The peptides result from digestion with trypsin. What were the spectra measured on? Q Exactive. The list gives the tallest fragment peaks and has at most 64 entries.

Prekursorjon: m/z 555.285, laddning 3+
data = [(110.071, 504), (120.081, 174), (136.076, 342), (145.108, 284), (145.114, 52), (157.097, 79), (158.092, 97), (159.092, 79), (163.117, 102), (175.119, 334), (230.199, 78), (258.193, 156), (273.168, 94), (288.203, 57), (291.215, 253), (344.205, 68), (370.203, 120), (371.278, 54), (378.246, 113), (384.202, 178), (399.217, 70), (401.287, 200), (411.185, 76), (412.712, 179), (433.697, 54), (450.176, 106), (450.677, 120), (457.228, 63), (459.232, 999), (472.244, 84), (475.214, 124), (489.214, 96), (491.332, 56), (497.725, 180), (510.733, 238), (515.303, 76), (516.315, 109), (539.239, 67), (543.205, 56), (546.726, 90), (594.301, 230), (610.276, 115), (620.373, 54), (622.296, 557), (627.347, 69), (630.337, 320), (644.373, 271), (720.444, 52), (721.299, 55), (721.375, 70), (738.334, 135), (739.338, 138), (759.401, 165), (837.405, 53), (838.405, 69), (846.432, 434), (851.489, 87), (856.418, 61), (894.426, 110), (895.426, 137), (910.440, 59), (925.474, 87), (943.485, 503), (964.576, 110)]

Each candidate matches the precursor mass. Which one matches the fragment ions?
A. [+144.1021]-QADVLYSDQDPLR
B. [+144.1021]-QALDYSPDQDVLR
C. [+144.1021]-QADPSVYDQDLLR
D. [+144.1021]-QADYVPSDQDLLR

(D)

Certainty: 99%
Fragment annotation: 136.076 -> imm(Y); 145.108 -> cleaved tag; 158.092 -> y1-NH3; 175.119 -> y1; 273.168 -> b1; 288.203 -> y2; 344.205 -> b2; 401.287 -> y3; 459.232 -> b3; 472.244 -> y8²⁺; 516.315 -> y4; 543.205 -> int. PSDQD; 594.301 -> y10-H2O²⁺; 622.296 -> b4; 627.347 -> y5-NH3; 644.373 -> y5; 759.401 -> y6; 846.432 -> y7; 925.474 -> y8-H2O; 943.485 -> y8